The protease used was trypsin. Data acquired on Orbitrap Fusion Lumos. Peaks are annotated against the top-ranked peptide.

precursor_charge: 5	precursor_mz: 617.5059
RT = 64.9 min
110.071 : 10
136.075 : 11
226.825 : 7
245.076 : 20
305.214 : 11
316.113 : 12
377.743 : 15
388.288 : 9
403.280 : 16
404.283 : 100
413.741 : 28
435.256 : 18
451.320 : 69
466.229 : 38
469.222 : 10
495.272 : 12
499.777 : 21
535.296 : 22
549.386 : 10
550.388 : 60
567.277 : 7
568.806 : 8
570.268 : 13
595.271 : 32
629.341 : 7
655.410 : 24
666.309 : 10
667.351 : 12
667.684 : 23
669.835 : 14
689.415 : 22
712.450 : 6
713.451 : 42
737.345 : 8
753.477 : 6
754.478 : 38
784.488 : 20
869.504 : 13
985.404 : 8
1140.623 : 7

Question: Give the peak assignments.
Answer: 469.222 [y3] | 570.268 [y4] | 985.404 [y8] | 404.283 [b1] | 689.415 [b4] | 413.741 [b5++] | 495.272 [b6++] | 568.806 [b7++] | 669.835 [b9++] | 667.351 [b12+++] | 110.071 [imm(H)] | 136.075 [imm(Y)] | 305.214 [whole tag] | 667.684 [b12+++ iso1]

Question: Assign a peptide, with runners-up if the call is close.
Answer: (tmtpro)-VDGLHYFSDNK(tmtpro)DVDGDQTYMR (prob. 99%)
Apparently also in the isolation window: (tmtpro)-VPPGVDEAAYVK(tmtpro), charge 3, m/z 618.36; its peaks: 451.320 [y1] | 550.388 [y2] | 655.410 [b4] | 713.451 [y3] | 754.478 [b5] | 784.488 [y4] | 869.504 [b6] | 1140.623 [b9]